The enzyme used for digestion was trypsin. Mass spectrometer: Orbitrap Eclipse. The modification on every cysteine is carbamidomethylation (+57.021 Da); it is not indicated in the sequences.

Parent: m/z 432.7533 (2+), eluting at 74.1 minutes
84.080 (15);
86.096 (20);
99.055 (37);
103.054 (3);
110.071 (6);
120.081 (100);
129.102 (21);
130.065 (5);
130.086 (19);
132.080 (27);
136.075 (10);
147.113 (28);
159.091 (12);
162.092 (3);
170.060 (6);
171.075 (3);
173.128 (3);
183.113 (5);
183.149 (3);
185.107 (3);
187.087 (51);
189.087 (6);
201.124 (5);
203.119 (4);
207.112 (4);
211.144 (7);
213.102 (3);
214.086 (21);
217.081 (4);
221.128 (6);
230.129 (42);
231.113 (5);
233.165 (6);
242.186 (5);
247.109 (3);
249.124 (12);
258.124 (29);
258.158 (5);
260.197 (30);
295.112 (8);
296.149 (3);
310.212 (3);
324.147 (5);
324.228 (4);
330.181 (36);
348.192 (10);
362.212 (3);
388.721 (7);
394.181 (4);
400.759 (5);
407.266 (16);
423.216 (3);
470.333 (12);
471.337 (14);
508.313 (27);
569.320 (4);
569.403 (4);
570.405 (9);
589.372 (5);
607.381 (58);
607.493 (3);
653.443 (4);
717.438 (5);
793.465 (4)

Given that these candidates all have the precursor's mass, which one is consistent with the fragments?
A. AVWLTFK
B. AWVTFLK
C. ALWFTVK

AWVTFLK, option B.

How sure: 99%
Assigned peaks:
147.113,y1
260.197,y2
407.266,y3
508.313,y4
607.381,y5
793.465,y6
258.124,b2
129.102,y1-H2O
130.086,y1-NH3
242.186,y2-H2O
589.372,y5-H2O
388.721,y6-NH3++
230.129,a2
173.128,VT-CO internal
183.113,VT-H2O internal
201.124,VT internal
221.128,TF-CO internal
231.113,TF-H2O internal
249.124,TF internal
330.181,VTF-H2O internal
348.192,VTF internal
84.080,immonium K-NH3
86.096,immonium L/I
120.081,immonium F
159.091,immonium W